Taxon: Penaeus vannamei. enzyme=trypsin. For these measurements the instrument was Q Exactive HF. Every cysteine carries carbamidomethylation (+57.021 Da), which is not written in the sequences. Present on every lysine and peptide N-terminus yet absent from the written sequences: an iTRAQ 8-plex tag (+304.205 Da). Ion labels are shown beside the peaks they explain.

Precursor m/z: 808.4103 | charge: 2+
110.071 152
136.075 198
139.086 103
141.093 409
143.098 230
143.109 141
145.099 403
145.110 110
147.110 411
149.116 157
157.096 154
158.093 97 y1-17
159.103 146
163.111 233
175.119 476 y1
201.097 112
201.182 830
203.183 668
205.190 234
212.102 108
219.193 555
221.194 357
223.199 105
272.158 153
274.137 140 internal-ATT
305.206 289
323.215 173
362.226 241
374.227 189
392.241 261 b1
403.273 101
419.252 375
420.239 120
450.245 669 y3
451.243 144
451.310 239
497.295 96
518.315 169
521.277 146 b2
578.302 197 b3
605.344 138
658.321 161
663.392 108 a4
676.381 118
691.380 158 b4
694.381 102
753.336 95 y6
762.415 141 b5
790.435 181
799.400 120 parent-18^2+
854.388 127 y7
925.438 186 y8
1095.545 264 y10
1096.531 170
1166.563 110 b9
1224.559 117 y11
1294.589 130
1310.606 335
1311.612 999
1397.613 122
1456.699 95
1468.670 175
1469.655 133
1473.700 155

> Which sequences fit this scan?
- SEGLATTSDQFR	99%